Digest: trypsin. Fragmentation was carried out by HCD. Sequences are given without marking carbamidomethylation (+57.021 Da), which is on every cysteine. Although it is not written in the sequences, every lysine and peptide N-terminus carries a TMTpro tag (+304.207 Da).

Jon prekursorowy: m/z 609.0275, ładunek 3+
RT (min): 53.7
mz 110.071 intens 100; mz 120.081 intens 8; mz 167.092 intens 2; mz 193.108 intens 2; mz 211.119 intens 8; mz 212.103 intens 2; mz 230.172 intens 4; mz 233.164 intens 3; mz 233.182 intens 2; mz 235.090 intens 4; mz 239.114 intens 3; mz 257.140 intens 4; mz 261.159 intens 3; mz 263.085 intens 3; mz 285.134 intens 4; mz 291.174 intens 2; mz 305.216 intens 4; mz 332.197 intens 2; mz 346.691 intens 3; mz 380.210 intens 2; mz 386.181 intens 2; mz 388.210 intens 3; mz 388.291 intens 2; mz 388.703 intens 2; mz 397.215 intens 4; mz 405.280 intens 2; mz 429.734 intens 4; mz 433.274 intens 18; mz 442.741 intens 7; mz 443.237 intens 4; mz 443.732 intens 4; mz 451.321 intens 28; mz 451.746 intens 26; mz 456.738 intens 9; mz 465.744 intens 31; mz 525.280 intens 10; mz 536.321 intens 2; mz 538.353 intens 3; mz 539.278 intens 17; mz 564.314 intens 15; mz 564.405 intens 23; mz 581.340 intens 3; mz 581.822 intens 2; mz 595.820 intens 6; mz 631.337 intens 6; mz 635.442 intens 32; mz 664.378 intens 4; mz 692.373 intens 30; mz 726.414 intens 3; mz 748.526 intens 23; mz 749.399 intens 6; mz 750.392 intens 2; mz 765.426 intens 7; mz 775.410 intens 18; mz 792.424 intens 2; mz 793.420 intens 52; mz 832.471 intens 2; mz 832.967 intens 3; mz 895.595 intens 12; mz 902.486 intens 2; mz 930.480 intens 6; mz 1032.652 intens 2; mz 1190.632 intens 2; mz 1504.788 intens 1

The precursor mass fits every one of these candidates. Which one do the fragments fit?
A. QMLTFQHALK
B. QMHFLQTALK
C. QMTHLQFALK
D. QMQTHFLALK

Answer: D
b and y ions matched to peaks: 8 for A, 8 for B, 8 for C and 16 for D.

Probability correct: 99%
Fragment ions: immonium H at 110.07, immonium F at 120.08, int(TH-28) at 211.12, int(FL-28) at 233.16, int(TH) at 239.11, int(HF-28) at 257.14, int(FL) at 261.16, int(HF) at 285.13, whole tag at 305.22, int(FLA) at 332.20, int(THF) at 386.18, a1 at 405.28, b1 at 433.27, y1 at 451.32, b5-18(2+) at 456.74, b5(2+) at 465.74, a2 at 536.32, b6(2+) at 539.28, b2 at 564.31, y2 at 564.41, b7(2+) at 595.82, b8(2+) at 631.34, y3 at 635.44, a3 at 664.38, b3 at 692.37, y4 at 748.53, a4 at 765.43, b4-18 at 775.41, b4 at 793.42, y5 at 895.60, a5 at 902.49, b5 at 930.48, y6 at 1032.65, b7 at 1190.63